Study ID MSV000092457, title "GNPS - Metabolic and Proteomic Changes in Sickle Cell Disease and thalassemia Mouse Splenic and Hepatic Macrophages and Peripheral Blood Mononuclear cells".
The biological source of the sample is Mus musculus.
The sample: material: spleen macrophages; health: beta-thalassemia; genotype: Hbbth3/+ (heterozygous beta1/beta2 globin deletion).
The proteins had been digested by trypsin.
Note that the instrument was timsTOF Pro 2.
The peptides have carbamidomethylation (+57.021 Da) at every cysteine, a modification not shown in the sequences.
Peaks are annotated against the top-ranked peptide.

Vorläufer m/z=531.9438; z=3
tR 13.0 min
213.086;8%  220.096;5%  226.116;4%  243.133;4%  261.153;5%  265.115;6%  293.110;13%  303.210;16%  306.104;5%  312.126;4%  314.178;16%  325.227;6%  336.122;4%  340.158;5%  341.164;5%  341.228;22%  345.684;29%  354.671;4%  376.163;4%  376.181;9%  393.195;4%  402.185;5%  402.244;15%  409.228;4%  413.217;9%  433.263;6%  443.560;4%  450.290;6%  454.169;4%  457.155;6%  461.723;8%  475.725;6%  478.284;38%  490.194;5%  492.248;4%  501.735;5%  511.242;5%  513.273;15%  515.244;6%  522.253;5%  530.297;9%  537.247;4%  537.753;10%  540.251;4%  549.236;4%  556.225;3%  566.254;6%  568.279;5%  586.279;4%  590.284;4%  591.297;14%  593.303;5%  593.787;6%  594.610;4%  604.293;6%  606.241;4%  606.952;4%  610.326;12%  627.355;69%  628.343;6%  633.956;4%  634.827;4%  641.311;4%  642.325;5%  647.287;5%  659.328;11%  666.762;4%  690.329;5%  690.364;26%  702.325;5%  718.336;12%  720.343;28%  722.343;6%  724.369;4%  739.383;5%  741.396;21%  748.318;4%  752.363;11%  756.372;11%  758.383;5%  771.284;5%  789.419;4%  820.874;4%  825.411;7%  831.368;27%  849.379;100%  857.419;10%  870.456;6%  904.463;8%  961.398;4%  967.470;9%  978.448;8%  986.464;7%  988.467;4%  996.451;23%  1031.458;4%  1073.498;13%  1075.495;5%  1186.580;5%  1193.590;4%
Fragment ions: 402.244 = y3 +NIR, 530.297 = y4 +Q, 627.355 = y5 +P, 314.178 = y5++, 741.396 = y6 +N, 904.463 = y7 +Y, 341.228 = b3 +AIR, 478.284 = b4 +H, 690.364 = b6 +PD, 345.684 = b6++, 967.470 = b8 +YN, 513.273 = y4-NH3, 610.326 = y5-NH3, 724.369 = y6-NH3, 501.735 = y8-NH3++, 475.725 = b8-NH3++, 450.290 = a4, 340.158 = internal NPQ
Match: AIRHPDYNPQNIR
How sure: very high
Elemental formula: C69H108N24O20
Precursor error: -4.8 ppm
Explained intensity: 33%
Backbone bonds with an ion: 7 of 12
Protein: Cathepsin G (Ctsg, P28293)
Location: 94-106
Organism: Mus musculus
Residues the ladder does not order: A1-R3, P5-D6, N11-R13